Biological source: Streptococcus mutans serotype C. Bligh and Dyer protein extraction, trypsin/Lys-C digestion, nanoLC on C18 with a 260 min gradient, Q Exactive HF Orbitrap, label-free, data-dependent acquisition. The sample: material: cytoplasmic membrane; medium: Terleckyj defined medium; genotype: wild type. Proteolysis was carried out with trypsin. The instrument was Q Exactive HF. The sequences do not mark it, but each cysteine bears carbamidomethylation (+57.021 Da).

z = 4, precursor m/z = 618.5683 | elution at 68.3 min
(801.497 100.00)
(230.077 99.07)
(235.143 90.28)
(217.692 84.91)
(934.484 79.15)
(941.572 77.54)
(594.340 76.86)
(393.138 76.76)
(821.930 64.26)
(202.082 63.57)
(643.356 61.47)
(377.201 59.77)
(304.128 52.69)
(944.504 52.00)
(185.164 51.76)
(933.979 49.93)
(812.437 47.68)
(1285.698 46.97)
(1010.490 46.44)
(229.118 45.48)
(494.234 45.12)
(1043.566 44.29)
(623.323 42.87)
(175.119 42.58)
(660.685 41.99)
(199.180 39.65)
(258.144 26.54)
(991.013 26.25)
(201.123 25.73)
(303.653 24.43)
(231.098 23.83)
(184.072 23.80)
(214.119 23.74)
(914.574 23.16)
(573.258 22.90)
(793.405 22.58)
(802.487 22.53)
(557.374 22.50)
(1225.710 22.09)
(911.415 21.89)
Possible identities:
  NDYVIGADHIADNRNVLTITEK | probable, 90%
Molecular formula: C106H171N31O37 | Error: -0.5 ppm | Bond coverage: 7 of 21 | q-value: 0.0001 | Species: Streptococcus mutans | Observed mass: 2470.244 Da
Peak annotations: b2 230.077; y17^2 M+1 934.484; y10^2 594.340; b3 393.138; a2 202.082; y3 377.201; y17^2 933.979; y14^2 812.437; y18^3 660.685; y2-18 258.144